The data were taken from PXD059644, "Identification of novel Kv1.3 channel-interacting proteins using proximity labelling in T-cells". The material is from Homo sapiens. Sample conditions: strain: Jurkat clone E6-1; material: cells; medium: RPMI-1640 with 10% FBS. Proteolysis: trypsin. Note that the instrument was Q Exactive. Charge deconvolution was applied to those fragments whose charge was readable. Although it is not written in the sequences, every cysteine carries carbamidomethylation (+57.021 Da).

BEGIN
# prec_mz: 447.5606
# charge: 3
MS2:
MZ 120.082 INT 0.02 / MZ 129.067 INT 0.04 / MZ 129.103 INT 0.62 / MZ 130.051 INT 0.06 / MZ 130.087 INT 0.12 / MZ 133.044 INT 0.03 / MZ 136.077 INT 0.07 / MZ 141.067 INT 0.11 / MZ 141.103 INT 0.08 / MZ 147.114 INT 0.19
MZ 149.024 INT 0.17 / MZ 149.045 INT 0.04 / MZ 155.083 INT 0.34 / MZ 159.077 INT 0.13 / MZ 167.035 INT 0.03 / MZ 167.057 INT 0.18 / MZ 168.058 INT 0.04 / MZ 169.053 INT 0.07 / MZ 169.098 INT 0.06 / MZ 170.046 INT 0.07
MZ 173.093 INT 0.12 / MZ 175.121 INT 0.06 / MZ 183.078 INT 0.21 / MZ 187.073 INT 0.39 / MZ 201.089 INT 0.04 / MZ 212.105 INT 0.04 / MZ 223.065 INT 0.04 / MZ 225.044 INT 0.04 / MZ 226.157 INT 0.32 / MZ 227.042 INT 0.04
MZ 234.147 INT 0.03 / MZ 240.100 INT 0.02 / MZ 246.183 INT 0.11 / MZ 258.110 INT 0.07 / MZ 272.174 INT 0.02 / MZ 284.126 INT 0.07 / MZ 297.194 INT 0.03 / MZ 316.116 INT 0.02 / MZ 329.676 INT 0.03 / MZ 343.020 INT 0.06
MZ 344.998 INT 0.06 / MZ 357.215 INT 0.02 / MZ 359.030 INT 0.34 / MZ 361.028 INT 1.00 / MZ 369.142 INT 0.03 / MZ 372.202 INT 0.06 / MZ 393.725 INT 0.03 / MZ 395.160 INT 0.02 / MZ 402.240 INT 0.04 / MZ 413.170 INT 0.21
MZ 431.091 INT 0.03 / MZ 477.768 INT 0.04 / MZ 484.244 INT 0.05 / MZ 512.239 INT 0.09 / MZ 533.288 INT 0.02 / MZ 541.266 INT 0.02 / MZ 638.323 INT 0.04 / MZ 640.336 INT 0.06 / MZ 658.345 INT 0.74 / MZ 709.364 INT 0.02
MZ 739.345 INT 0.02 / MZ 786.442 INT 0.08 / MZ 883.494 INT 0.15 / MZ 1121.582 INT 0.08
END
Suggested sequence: EAGEAPKPGEEVK
How sure: near certain
Modifications: none | Formula: C57H93N15O22 | Cleavages seen: 8 of 12 | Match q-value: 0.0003 | Protein match: PH and SEC7 domain-containing protein 4 (PSD4, Q8NDX1) | Location: 507-519 | Neutral mass: 1339.660 Da | Residues the ladder does not order: E1-A2, P8-E11
Peak labels: 129.103 is y1-H2O, 130.087 is y1-NH3, 147.114 is y1, 173.093 is a2, 183.078 is b2-H2O, 201.089 is b2, 240.100 is b3-H2O, 246.183 is y2, 258.110 is b3, 284.126 is internal PGE, 297.194 is internal APK, 316.116 is internal GEE, 329.676 is y6++, 357.215 is y3-H2O, 369.142 is b4-H2O, 393.725 is y7++, 413.170 is internal PGEE, 477.768 is y9++, 512.239 is internal PGEEV, 533.288 is y10-H2O++, 638.323 is internal PKPGEE, 640.336 is y6-H2O, 658.345 is y6, 786.442 is y7, 883.494 is y8